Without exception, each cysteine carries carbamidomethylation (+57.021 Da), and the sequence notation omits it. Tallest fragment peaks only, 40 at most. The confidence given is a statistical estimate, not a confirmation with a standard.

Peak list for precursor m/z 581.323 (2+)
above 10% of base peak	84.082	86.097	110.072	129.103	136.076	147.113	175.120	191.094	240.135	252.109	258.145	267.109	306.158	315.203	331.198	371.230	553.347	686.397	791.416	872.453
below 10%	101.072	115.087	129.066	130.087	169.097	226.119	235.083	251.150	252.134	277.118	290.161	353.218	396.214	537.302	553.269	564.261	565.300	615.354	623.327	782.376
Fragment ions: y1 +R 175.120; y5 623.327; y7 +PA 791.416; y7++ 396.214; b2 +EK 258.145; b3 +I 371.230; b2-H2O 240.135; b3-H2O 353.218; int(PA) 169.097; K-NH3 immonium 84.082; L/I immonium 86.097; H immonium 110.072
Possible peptides:
1. EKIPAPDHVR (90%)
Calculated mass: 1160.6302 Da
Backbone bonds with an ion: 4 of 9
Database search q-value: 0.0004
Taxon: Streptomyces rimosus
Neutral mass: 1160.631 Da

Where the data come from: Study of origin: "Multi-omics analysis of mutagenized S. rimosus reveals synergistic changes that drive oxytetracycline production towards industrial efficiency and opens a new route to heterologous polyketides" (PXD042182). Source organism: Streptomyces rimosus subsp. rimosus. The sample: material: cells. The digestion used trypsin. Spectra were acquired on Q Exactive HF. These are deconvoluted peaks, so an ion of higher charge, the precursor included, can appear at its 1+ m/z.